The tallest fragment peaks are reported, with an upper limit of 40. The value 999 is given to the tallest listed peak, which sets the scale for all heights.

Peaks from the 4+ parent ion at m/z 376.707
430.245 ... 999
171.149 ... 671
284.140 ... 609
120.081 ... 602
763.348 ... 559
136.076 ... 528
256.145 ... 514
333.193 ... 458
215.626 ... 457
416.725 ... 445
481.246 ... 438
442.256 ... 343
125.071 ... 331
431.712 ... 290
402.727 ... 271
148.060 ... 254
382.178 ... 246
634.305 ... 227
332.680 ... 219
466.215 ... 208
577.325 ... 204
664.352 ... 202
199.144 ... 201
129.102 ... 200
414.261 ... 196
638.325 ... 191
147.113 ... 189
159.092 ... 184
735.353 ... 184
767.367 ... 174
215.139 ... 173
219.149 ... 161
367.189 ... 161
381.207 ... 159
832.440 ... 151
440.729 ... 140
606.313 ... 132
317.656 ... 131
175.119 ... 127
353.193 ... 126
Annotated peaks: 147.113 y1, 333.193 y2, 430.245 y3, 215.626 y3 2+, 199.144 b2, 664.352 b6, 332.680 b6 2+, 381.207 b7 2+, 832.440 b8, 416.725 b8 2+, 481.246 b9 2+, 129.102 y1-H2O, 171.149 a2, 466.215 int(GHRD), 159.092 immonium W
Match: VVGHRDPAEIPWK, probability 0.99
PTMs: none | Chemical formula: C69H106N20O18 | Calculated monoisotopic mass: 1502.7994 Da | Matched intensity: 43% | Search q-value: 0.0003 | Neutral mass: 1502.799 Da | Order not shown by the fragments: G3-D6

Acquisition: Proteins were digested with trypsin. Instrument and fragmentation method: Orbitrap Exploris 480, HCD.